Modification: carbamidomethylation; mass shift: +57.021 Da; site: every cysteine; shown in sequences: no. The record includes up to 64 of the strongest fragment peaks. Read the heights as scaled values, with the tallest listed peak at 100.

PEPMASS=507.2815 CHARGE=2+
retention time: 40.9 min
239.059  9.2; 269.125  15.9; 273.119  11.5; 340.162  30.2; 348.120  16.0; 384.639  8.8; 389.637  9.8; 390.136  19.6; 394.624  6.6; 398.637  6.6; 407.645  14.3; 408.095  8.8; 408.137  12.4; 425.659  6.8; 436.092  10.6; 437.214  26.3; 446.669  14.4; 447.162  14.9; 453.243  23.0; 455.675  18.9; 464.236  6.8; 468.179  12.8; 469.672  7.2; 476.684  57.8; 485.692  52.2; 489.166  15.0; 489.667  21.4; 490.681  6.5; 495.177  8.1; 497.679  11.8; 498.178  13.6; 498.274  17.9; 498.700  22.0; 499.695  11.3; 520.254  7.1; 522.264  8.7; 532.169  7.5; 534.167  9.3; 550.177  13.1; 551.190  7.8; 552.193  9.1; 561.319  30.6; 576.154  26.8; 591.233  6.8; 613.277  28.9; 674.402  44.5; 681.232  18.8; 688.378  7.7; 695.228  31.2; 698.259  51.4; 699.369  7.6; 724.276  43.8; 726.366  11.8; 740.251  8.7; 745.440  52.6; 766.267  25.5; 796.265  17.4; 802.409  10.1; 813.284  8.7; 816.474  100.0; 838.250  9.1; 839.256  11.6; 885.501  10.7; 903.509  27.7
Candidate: QS[Dehydrated]AALCLLR
P(correct): 80%
Observed mass: 1012.548 Da
Peak labels:
y7	816.474
y6	745.440
y5	674.402
y4	561.319
b4	340.162
b6	613.277
b5	453.243
parent-H2O²⁺	498.274
b3	269.125
b7	726.366
y8	885.501

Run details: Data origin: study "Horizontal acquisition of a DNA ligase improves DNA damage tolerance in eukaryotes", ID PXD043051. Species sampled: Adineta vaga. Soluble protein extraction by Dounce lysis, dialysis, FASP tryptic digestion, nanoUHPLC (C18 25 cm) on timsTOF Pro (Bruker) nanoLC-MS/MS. Conditions of this sample: material: whole animal soluble protein extract. The protease used was trypsin. MS used: timsTOF Pro.